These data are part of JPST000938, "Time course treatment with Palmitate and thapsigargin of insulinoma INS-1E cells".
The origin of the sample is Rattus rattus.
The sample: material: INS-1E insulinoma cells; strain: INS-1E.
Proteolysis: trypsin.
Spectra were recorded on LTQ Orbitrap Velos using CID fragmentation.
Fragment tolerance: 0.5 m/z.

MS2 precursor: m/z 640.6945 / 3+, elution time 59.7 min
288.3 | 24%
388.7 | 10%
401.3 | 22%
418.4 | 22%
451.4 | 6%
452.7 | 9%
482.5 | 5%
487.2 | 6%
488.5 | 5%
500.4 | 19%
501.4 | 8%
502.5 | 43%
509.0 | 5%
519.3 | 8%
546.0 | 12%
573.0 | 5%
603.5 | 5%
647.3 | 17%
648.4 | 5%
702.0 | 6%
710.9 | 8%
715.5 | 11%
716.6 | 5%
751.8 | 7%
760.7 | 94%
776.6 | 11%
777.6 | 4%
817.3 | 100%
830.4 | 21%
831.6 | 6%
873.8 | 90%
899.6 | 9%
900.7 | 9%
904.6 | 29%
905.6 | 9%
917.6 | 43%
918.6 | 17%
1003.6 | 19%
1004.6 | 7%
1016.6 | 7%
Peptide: [+304.2054]-LTQEQVSDSQVLIR
Probability correct: 99%
Other contenders: none found
PTMs: an iTRAQ 8-plex tag on the N-terminus | Calculated mass: 1919.0631 Da | Error: -0.7 ppm | Cleavages seen: 11 of 13 | Protein: ER membrane protein complex subunit 3 (Emc3, Q5U2V8) | Neutral mass: 1919.062 Da
Labelled peaks:
288.3,y2
401.3,y3
418.4,b1
482.5,y4-H2O
500.4,y4
502.5,b6++
509.0,y9++
519.3,b2
546.0,b7++
573.0,y10++
603.5,b8++
647.3,b9++ or b3
710.9,b10++
715.5,y6
716.6,y6 isotope
760.7,b11++
776.6,b4
777.6,b4 isotope
817.3,b12++
830.4,y7
831.6,y7 isotope
873.8,b13++
899.6,y8-H2O
904.6,b5
905.6,b5 isotope
917.6,y8
918.6,y8 isotope
1003.6,b6
1004.6,b6 isotope
1016.6,y9